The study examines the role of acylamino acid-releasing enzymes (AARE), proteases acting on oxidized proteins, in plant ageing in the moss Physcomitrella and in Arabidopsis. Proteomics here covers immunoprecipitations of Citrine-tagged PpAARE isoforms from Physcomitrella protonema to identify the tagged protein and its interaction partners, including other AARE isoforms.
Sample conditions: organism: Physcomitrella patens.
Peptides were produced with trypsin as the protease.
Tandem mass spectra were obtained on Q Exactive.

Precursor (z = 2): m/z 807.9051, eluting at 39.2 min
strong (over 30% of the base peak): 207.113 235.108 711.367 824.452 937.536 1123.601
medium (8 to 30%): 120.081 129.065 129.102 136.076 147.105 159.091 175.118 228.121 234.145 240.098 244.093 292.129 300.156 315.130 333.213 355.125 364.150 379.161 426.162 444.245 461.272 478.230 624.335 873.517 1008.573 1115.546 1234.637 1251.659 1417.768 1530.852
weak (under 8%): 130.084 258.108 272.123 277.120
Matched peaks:
234.15 → y2
333.21 → y3
461.27 → y4
624.34 → y5
711.37 → y6
824.45 → y7
937.54 → y8
1008.57 → y9
1123.60 → y10
1251.66 → y11
235.11 → b2
364.15 → b3
129.10 → y1-H2O
130.08 → y1-NH3
444.25 → y4-NH3
1234.64 → y11-NH3
207.11 → a2
240.10 → int(EQ-H2O)
244.09 → int(QD)
258.11 → int(EQ)
277.12 → int(FE)
292.13 → int(YQ)
300.16 → int(DAL)
315.13 → int(QDA)
379.16 → int(SYQ)
478.23 → int(SYQV)
120.08 → imm F
136.08 → imm Y
Peptide candidates:
  SFEQDALLSYQVSK (0.99)
Mods: none | Theoretical neutral mass: 1613.7937 Da | Mass error: +1.2 ppm | Cleavages seen: 11 of 13 | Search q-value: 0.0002 | Protein: Gamma-tubulin complex component (LOC112288988, A0A2K1JW52) | Residues: 538-551 | Residues whose order the peaks leave open: S1-F2, S13-K14